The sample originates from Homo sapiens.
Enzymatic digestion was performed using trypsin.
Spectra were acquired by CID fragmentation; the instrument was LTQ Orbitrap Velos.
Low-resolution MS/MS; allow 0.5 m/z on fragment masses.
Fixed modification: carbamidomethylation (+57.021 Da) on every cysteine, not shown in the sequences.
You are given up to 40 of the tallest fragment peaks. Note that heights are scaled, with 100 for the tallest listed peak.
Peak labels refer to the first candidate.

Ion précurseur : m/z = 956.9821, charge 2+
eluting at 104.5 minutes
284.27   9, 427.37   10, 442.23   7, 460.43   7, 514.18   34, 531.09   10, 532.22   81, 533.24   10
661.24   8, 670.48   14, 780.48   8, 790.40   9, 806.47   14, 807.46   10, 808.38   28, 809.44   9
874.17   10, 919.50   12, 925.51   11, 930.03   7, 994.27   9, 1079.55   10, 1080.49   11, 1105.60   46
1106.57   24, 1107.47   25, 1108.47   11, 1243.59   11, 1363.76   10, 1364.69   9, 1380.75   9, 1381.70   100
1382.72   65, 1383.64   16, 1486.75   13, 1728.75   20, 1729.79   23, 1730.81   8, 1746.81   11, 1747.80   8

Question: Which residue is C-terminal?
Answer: Arginine, written R.

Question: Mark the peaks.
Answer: y3 (427.37) | y7++ (460.43) | b4-H2O (514.18) | b4 (532.22) | b4 M+1 (533.24) | b5-H2O (661.24) | y5 or b10-H2O++ (670.48) | a6 (780.48) | b6-H2O (790.40) | y6 (806.47) | b6 (808.38) | b6 M+1 (809.44) | y13++ (874.17) | y7 (919.50) | b7 (994.27) | a8 (1079.55) | y8 (1105.60) | y8 M+1 (1106.57) | b8 (1107.47) | b8 M+1 (1108.47) | b9 (1243.59) | y10-H2O (1363.76) | y10 (1381.70) | y10 M+1 (1382.72) | b11 (1486.75) | b13 (1728.75) | y13 (1746.81) | y13 M+1 (1747.80)

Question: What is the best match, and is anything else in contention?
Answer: R[Label:13C(6)15N(4)]YSDFEWLK[Label:13C(6)15N(2)]NELER[Label:13C(6)15N(4)] (prob. 99%)